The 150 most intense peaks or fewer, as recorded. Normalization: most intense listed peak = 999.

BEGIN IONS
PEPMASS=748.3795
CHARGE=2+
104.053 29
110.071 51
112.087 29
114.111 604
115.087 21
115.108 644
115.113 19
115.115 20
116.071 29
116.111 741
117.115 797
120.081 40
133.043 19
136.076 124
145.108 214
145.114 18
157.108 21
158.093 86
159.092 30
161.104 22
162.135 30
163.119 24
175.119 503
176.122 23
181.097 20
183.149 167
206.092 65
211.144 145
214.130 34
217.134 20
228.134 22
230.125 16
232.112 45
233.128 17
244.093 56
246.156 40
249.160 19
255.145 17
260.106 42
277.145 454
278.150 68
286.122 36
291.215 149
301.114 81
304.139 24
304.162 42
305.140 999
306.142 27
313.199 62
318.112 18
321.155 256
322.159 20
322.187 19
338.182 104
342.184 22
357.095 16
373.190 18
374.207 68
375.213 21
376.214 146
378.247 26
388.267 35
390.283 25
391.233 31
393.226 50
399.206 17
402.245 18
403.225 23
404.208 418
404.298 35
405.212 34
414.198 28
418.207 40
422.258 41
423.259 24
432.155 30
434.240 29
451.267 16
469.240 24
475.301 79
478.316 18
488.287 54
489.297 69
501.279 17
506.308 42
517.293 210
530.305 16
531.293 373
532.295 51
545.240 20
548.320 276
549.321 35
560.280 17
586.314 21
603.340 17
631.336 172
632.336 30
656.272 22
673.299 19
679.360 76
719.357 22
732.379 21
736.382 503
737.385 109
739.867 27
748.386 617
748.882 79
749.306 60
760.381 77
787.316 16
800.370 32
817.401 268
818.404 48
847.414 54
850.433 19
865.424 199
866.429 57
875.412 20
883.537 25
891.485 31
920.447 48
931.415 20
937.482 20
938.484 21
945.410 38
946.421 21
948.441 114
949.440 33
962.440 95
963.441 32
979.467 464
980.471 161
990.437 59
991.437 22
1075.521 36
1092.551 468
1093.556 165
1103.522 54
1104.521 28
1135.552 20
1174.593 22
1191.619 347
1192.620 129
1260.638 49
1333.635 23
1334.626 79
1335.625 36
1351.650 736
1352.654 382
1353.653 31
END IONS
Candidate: [+144.1021]-C[+57.0215]VLNEGMPIYR (firm, 99%)
Modified residues: an iTRAQ 4-plex tag on the N-terminus and carbamidomethylation on C1
Elemental formula: C62[13C]3H106N17[15N]O18S2
Precursor error: -0.0 ppm
Explained intensity: 75%
Species: Mus musculus
Order not fixed by the main ion series: none
Labelled peaks: Imm-M = 104.053, Imm-R-NH3 = 112.087, reporter = 114.111, reporter = 115.108, reporter = 115.113, reporter = 115.115, reporter = 116.111, reporter = 117.115, Imm-C(cam) = 133.043, Imm-Y = 136.076, whole tag = 145.108, y1-H2O = 157.108, y1-NH3 = 158.093, y1 = 175.119, y1 iso1 = 176.122, internal PI-CO = 183.149, internal PI = 211.144, internal LN = 228.134, internal NE = 244.093, a1 = 277.145, a1 iso1 = 278.150, internal GMP = 286.122, internal NEG = 301.114, b1 = 305.140, b1 iso1 = 306.142, internal EGM = 318.112, y2-NH3 = 321.155, y2-NH3 iso1 = 322.159, y2 = 338.182, internal MPI = 342.184, internal PIY = 374.207, internal PIY iso1 = 375.213, a2 = 376.214, internal GMPI = 399.206, b2 = 404.208, b2 iso1 = 405.212, internal LNEG = 414.198, internal NEGM = 432.155, y3-NH3 = 434.240, y3 = 451.267, a3 = 489.297, b3 = 517.293, y4-H2O = 530.305, y4-NH3 = 531.293, y4-NH3 iso1 = 532.295, y4 = 548.320, y4 iso1 = 549.321, a4 = 603.340, b4 = 631.336, b4 iso1 = 632.336, y5 = 679.360, y6-NH3 = 719.357, a5 = 732.379, y6 = 736.382, y6 iso1 = 737.385, precursor-NH3²⁺ = 739.867, b5 = 760.381, b6-NH3 = 800.370, b6 = 817.401, b6 iso1 = 818.404, y7-H2O = 847.414, y7 = 865.424, y7 iso1 = 866.429, a7 = 920.447, b7-NH3 = 931.415, b7 = 948.441, b7 iso1 = 949.440, y8-NH3 = 962.440, y8-NH3 iso1 = 963.441, y8 = 979.467, y8 iso1 = 980.471, y9-NH3 = 1075.521, y9 = 1092.551, y9 iso1 = 1093.556, y10-NH3 = 1174.593, y10 = 1191.619, y10 iso1 = 1192.620

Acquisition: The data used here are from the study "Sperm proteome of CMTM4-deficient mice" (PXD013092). Species: Mus musculus. Sample conditions: material: sperm; itraq mix: Cmtm4 knockout and wild type. The sample was digested using trypsin. Instrument = Q Exactive.